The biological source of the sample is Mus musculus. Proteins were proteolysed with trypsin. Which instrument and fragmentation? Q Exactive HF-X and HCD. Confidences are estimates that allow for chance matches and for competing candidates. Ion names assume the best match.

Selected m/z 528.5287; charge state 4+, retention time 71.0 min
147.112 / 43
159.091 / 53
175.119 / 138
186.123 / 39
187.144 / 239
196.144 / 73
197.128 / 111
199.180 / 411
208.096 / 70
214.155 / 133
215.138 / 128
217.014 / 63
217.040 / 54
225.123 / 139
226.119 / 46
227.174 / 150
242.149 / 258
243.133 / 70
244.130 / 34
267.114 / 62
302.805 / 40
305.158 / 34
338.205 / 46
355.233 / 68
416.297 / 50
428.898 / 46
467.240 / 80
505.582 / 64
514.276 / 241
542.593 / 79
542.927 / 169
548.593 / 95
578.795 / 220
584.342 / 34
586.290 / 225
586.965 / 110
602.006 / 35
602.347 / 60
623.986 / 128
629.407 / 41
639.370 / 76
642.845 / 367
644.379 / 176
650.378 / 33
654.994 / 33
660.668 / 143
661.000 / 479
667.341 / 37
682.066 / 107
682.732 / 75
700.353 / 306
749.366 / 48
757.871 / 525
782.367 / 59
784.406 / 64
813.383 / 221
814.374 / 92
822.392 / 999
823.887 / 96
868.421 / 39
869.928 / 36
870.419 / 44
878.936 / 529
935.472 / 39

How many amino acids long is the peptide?
It has 16 residues.

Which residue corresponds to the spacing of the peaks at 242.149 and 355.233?
gap=113.084; residue=leucine or isoleucine (L/I); residue mass=113.084

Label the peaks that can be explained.
175.119 y1, 784.406 y5, 514.276 y7++, 578.795 y8++, 642.845 y9++, 428.898 y9+++, 700.353 y10++, 467.240 y10+++, 757.871 y11++, 505.582 y11+++, 822.392 y12++, 548.593 y12+++, 878.936 y13++, 935.472 y14++, 623.986 y14+++, 242.149 b2, 355.233 b3, 586.290 b10++, 305.158 y2-NH3, 749.366 y11-NH3++, 813.383 y12-H2O++, 869.928 y13-H2O++, 870.419 y13-NH3++, 225.123 b2-NH3, 338.205 b3-NH3, 214.155 a2, 199.180 int(LL-CO), 215.138 int(LE-CO), 227.174 int(LL), 243.133 int(LE), 244.130 int(DK), 159.091 imm. W

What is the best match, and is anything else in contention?
LQLLEDDKESRYWIFR
Probability correct: 0.99